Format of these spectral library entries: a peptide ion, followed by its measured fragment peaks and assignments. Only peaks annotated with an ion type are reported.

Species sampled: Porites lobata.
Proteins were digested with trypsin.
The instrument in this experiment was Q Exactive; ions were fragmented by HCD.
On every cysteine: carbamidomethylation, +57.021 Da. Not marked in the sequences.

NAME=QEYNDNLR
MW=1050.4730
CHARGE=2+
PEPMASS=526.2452
idx  M/Z  norm. int.  label
1  84.045  26  imm. E-18
2  86.097  29  imm. L/I
3  87.056  8  imm. N
4  101.071  17  a1
5  102.055  6  imm. E
6  136.076  100  imm. Y
7  158.092  5  y1-17
8  175.119  43  y1
9  230.113  13  a2
10  240.098  21  b2-18
11  241.082  12  b2-17
12  258.108  10  b2
13  278.113  6  int. YN
14  288.203  18  y2
15  402.246  26  y3
16  403.162  4  b3-18
17  517.238  78  prec-18^2+
18  517.274  22  y4
19  614.290  9  y5-17
20  631.316  34  y5
21  632.233  8  b5-18
22  777.352  5  y6-17
23  794.379  38  y6
24  923.421  4  y7
//
Posterior probability: 99%

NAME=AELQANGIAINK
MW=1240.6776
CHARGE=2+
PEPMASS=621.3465
idx  M/Z  norm. int.  label
1  86.097  77  imm. L/I
2  101.071  15  imm. Q
3  102.055  13  imm. E
4  129.102  39  y1-18
5  130.086  12  y1-17
6  147.113  31  y1
7  173.092  38  a2
8  200.103  7  int. QA
9  200.139  6  int. IN-28
10  201.087  100  b2
11  228.134  6  int. IN
12  242.150  37  int. LQ
13  244.129  8  y2-17
14  261.157  50  y2
15  313.188  7  int. LQA
16  314.171  18  b3
17  356.193  6  int. ANGI
18  374.240  13  y3
19  445.276  28  y4
20  615.382  14  y6
21  729.425  20  y7
22  800.463  44  y8
23  911.493  13  y9-17
24  928.520  16  y9
25  1041.605  8  y10
//
Posterior probability: 99%

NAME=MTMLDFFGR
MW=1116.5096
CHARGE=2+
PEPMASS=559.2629
idx  M/Z  norm. int.  label
1  86.097  100  imm. L/I
2  104.053  71  imm. M
3  120.081  61  imm. F
4  175.119  10  y1
5  201.123  7  int. LD-28
6  205.101  42  a2
7  215.085  31  b2-18
8  217.137  13  int. ML-28
9  229.118  4  int. LD
10  232.141  6  y2
11  233.095  27  b2
12  245.131  5  int. ML
13  267.149  6  int. FF-28
14  295.144  4  int. FF
15  346.125  15  b3-18
16  362.183  3  y3-17
17  364.136  4  b3
18  379.209  7  y3
19  526.277  28  y4
20  641.304  40  y5
21  754.387  29  y6
22  885.429  31  y7
23  986.477  12  y8
//
Posterior probability: 99%

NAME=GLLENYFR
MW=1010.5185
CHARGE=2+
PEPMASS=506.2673
idx  M/Z  norm. int.  label
1  84.045  3  imm. E-18
2  86.097  100  imm. L/I
3  87.056  3  imm. N
4  102.055  3  imm. E
5  120.081  17  imm. F
6  136.076  12  imm. Y
7  143.118  31  a2
8  171.113  15  b2
9  175.119  6  y1
10  199.180  18  int. LL-28
11  215.139  8  int. LE-28
12  227.175  11  int. LL
13  243.134  6  int. LE
14  284.197  2  b3
15  322.187  3  y2
16  485.251  4  y3
17  599.293  14  y4
18  710.324  2  y5-18
19  728.336  17  y5
20  841.419  10  y6
//
Posterior probability: 99%